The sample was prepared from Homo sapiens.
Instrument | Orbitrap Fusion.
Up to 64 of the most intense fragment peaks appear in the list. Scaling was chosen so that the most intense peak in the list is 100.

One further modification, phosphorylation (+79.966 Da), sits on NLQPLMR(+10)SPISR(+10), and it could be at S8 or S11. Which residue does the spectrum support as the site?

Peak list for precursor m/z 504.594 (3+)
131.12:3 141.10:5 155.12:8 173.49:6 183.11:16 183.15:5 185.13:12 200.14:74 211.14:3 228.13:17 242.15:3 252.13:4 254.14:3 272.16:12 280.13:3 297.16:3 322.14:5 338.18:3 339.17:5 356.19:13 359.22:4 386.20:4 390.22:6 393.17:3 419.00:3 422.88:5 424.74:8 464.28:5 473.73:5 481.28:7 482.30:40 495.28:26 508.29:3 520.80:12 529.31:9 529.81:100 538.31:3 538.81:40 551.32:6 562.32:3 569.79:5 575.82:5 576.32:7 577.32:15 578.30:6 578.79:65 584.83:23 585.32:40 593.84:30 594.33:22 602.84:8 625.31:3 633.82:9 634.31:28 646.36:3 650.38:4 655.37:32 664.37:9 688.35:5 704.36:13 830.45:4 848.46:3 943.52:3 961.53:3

The site is S8, that is, NLQPLMR(+10)S(ph)PISR(+10). The ion evidence from y2 at 272.16 and y4 at 482.30 matches a modified S8 and not a modification on S11.

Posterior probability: 0.98
Fragment ions: 183.15 (internal PL-28); 185.13 (y1); 200.14 (a2); 211.14 (internal PL); 228.13 (b2); 242.15 (internal LQ); 272.16 (y2); 338.18 (b3-18); 339.17 (b3-17); 356.19 (b3); 359.22 (y6-98^2); 386.20 (y9^3); 424.74 (y7-98^2); 464.28 (y4-18); 473.73 (y7^2); 481.28 (y8-98^2); 482.30 (y4); 508.29 (internal PLMR(+10)); 529.81 (y9-98^2); 551.32 (y5-98); 569.79 (y9-18^2); 578.79 (y9^2); 593.84 (y10-98^2); 594.33 (y10-98^2 isotope); 633.82 (y10-18^2); 634.31 (y10-17^2); 650.38 (y11-98^2); 848.46 (y7-98)